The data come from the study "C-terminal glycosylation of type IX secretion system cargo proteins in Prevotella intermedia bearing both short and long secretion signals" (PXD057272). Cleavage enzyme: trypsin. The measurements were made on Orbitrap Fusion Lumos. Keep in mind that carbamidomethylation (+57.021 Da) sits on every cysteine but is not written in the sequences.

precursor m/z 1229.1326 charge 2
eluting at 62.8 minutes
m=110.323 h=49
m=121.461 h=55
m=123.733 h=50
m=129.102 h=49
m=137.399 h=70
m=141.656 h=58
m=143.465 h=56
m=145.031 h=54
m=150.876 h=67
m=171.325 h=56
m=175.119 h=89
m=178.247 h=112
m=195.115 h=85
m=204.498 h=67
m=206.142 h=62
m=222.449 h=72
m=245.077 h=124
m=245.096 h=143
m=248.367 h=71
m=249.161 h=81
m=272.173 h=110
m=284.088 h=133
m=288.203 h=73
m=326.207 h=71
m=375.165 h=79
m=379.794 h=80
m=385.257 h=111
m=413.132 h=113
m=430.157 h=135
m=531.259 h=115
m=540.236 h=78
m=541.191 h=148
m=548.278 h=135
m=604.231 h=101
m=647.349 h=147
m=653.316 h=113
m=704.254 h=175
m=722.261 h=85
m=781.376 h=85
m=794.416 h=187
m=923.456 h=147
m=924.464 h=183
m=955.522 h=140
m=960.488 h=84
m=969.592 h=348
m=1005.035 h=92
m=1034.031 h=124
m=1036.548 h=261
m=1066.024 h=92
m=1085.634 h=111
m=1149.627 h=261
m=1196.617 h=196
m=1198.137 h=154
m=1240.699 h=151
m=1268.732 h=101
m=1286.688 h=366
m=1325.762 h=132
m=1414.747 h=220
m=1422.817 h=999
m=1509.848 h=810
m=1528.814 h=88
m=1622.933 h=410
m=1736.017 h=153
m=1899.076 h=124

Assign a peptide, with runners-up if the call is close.
EGDEQYLISPGALDMGGLLILPR, probability 99%

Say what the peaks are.
y1 (175.12), int DE (245.08), y2 (272.17), b3-H2O (284.09), y3 (385.26), b4-H2O (413.13), int GDEQ (430.16), b5-H2O (541.19), b6-H2O (704.25), b6 (722.26), y9 (969.59), y12 (1268.73), y13 (1325.76), y14 (1422.82), y15 (1509.85), y16 (1622.93), y17 (1736.02), y18 (1899.08)

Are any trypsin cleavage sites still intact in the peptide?
No missed sites.